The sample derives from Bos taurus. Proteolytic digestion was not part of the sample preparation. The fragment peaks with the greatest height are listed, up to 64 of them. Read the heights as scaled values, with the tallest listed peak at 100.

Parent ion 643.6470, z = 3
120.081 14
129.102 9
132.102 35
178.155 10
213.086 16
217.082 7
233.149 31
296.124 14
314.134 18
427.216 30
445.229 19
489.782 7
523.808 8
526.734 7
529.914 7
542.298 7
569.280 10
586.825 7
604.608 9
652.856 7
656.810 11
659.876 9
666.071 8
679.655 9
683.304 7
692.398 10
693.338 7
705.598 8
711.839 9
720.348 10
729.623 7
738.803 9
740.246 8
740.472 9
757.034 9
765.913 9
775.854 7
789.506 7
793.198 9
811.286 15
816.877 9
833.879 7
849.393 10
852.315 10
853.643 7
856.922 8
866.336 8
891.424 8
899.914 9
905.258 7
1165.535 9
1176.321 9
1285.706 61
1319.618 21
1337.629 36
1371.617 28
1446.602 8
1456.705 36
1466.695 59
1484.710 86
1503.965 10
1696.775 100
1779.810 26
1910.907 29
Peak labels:
  132.102 y1 +L
  233.149 y2 +T
  445.229 y4 +PD
  693.338 y6 +TF
  740.246 b7
  811.286 b8 +A
  526.734 b10(2+) +KL
  1165.535 b11 +I
  1337.629 b13 +AT
  1484.710 b14 +F
  1696.775 b16 +PD
  427.216 y4-H2O
  586.825 y11-NH3(2+)
  1319.618 b13-H2O
  1466.695 b14-H2O
  1779.810 b17-H2O
  1456.705 a14
  213.086 internal PD
  217.082 internal DT
  296.124 internal PDT-H2O
  314.134 internal PDT
  120.081 imm F
Possible sequences:
* DGDDAHEAKLIATFPDTL [99%]
Elemental formula: C84H129N21O31 | Theoretical neutral mass: 1927.9163 Da | Mass error: +1.5 ppm | Intensity explained: 57% | Bonds covered: 9 of 17 | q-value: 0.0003 | Protein: Integrin alpha-6 (ITGA6, E1BFQ6) | Protein positions: 730-747 | Protein's organism: Bos taurus | Precursor neutral mass: 1927.919 Da